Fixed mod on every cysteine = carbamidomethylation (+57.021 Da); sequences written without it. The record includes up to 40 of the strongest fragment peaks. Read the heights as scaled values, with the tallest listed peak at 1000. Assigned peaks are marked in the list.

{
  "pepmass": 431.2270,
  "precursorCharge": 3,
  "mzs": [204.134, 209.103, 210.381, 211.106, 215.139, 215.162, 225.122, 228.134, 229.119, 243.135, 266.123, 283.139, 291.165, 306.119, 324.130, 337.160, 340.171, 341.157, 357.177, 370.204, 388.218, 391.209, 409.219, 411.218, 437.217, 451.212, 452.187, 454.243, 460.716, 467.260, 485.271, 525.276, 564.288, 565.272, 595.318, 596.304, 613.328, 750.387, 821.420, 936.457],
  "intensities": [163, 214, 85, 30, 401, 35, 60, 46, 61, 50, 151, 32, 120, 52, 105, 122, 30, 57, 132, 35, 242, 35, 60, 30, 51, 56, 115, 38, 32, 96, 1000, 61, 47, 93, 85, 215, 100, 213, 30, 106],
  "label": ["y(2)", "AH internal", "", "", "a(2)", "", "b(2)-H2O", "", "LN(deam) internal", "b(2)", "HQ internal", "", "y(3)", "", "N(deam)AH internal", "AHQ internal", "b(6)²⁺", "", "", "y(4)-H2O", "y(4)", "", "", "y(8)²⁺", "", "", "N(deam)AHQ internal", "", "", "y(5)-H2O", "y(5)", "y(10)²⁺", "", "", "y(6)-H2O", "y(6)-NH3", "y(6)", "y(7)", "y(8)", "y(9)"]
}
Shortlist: {"EILN(deam)AHQPPSGK": 0.99}
Calculated monoisotopic mass: 1290.6568 Da | Precursor mass error: +1.8 ppm | Explained intensity: 81% | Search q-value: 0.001 | From protein: Photosystem I P700 chlorophyll a apoprotein A2 (psaB, P17155) | Observed mass: 1290.659 Da | Order taken from the database: E1-I2, G11-K12

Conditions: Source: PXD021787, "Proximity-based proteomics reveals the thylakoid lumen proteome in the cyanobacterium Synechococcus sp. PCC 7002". The study covers Synechococcus sp. and Picosynechococcus sp. PCC 7002. Experimental condition: strain: PCC 7002; material: cells; medium: A+ medium, 37 °C, continuous light; treatment: biotin-phenol 2.5 mM 30 min then H2O2 10 mM 1 min (APEX2 labelling); extract: streptavidin enrichment of biotinylated proteins, on-bead trypsin digest. The proteins underwent trypsin digestion. Mass spectrometer: Q Exactive HF-X. Peaks come from MaxQuant's processed lists, in which most multiply charged fragments are given as 1+.